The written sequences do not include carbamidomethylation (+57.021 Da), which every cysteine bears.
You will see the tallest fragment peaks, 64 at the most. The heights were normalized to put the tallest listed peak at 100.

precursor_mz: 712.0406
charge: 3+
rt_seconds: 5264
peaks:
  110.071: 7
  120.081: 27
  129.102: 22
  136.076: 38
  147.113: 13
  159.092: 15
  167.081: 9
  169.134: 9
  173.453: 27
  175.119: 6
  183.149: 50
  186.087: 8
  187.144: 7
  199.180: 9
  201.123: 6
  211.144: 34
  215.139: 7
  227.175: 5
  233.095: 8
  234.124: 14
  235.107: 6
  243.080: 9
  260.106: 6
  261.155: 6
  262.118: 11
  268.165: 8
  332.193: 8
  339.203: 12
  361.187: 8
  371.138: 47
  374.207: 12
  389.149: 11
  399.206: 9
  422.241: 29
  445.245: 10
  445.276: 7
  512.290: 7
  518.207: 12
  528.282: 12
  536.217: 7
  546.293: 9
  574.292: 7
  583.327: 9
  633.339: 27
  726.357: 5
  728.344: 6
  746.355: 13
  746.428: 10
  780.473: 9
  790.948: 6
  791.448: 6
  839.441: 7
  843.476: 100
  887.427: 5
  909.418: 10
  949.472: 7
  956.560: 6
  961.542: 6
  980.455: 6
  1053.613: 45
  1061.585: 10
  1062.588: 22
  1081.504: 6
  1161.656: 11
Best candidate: EMQFPLYATPLPLGMIANK
Estimated probability: 99%
Other candidates: nothing close
Chemical formula: C99H156N22O26S2 | Theoretical neutral mass: 2133.1003 Da | Mass error: -0.1 ppm | Bond coverage: 14 of 18 | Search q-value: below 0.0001 | Source protein: Ribonuclease J (rnj, A0AA86DYG5) | Residues: 159-177 | Protein's organism: Sulfurospirillum multivorans | Residues whose order the peaks leave open: E1-Q3, P5-L6, G14-M15
Marked peaks: 120.081 is immonium F | 129.102 is y1-H2O | 136.076 is immonium Y | 147.113 is y1 | 183.149 is int(PL-CO) | 186.087 is int(AN) | 211.144 is int(PL) | 233.095 is a2 | 235.107 is int(YA) | 243.080 is b2-H2O | 260.106 is int(MQ) | 261.155 is y2 | 268.165 is int(PLG) | 332.193 is y3 | 371.138 is b3-H2O | 374.207 is int(PLY) | 389.149 is b3 | 399.206 is int(PLGM) | 422.241 is y8++ | 445.245 is int(PLYA) | 445.276 is y4 | 512.290 is int(PLGMI) | 518.207 is b4-H2O | 536.217 is b4 | 546.293 is int(PLYAT) | 583.327 is int(PLGMIA) | 633.339 is y6 | 728.344 is b6-H2O | 746.355 is b6 | 746.428 is y7 | 790.948 is y15-H2O++ | 791.448 is y15-H2O++ iso1 | 843.476 is y8 | 909.418 is b7 | 956.560 is y9 | 980.455 is b8 | 1053.613 is y10 | 1081.504 is b9

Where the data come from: Species listed for the study: Sulfurospirillum multivorans and Sulfurospirillum cavolei NBRC 109482. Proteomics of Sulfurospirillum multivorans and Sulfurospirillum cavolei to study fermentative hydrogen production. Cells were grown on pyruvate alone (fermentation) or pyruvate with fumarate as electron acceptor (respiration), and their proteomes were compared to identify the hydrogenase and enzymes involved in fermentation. The peptides result from digestion with trypsin. Spectra were acquired by HCD fragmentation; the instrument was Orbitrap Fusion.